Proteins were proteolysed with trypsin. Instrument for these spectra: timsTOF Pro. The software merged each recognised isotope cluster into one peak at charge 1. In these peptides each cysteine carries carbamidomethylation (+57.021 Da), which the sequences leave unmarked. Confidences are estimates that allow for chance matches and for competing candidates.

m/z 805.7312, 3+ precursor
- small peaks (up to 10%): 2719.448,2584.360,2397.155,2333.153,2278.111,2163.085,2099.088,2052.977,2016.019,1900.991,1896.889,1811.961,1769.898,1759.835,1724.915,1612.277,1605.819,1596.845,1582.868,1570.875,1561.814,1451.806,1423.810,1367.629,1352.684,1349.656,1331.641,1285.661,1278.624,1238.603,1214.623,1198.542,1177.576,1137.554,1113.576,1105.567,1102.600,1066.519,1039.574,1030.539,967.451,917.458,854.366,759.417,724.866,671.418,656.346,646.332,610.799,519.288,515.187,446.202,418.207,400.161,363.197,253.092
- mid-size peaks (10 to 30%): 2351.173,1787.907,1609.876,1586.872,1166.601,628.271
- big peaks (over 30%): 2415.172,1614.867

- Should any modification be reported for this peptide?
  Yes, it carries oxidation on M12.

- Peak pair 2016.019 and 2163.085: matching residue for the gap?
  The spacing comes out at 147.066. That corresponds to phenylalanine (F), residue mass 147.068.

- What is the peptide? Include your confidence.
  HDFDLPELVATM(+15.99)LNFHGVSTR 99%

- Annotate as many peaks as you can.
  - precursor+, 2415.172
- y16+, 1787.907
- b5+, 628.271
- b8+, 967.451
- b7+, 854.366
- y8+, 917.458
- y6+, 656.346
- y19+, 2163.085
- b4+, 515.187
- y11+, 1278.624
- y9+, 1030.539
- y20+, 2278.111
- b9+, 1066.519
- y5+, 519.288
- y17+, 1900.991
- y10+, 1177.576
- b10+, 1137.554
- b2+, 253.092
- y14+, 1561.814
- y12-CH4SO+, 1285.661
- y18+, 2016.019
- y16-H2O+, 1769.898
- y3+, 363.197
- b11+, 1238.603
- b16+, 1896.889
- y12+, 1349.656
- y13++, 724.866
- y10-CH4SO+, 1113.576
- y11-CH4SO+, 1214.623
- b3+, 400.161
- b11-H2O++, 610.799
- b18+, 2052.977
- y12-H2O+, 1331.641
- y19-CH4SO+, 2099.088
- b12-H2O+, 1367.629
- b15+, 1759.835